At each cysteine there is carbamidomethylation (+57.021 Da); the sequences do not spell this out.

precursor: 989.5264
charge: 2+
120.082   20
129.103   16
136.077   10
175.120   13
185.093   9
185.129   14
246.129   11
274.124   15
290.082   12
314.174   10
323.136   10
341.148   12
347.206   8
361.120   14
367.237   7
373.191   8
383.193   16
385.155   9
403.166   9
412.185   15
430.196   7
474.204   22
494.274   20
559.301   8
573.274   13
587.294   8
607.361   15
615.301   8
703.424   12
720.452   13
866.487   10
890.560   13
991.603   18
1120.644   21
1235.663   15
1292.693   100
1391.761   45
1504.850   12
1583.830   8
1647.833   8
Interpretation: IAECLVGDETGIIIFTAR (confidence 99%)
Formula: C87H144N22O28S
Mass error: +7.1 ppm
Intensity explained: 76%
Bonds covered: 14 of 17
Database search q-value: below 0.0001
Observed mass: 1977.038 Da
Interpreted peaks: y12 at 1292.693, y13 at 1391.761, b4 at 474.204, y10 at 1120.644, y4 at 494.274, imm F at 120.082, y9 at 991.603, y5 at 607.361, internal-CL at 274.124, y11 at 1235.663, internal-AEC at 361.120, b2 at 185.129, y8 at 890.560, y1 at 175.120, y6 at 720.452, y14 at 1504.850, internal-EC at 290.082, y6-NH3 at 703.424, internal-CL-CO at 246.129, b3 at 314.174, internal-ECL at 403.166, internal-ECL-H2O at 385.155, b5 at 587.294, y3 at 347.206, y15-NH3 at 1647.833, internal-CLV at 373.191

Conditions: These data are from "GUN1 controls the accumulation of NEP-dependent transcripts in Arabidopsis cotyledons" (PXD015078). Sample organism: Arabidopsis thaliana. Digestion: trypsin. The experiment used Q Exactive as its mass spectrometer.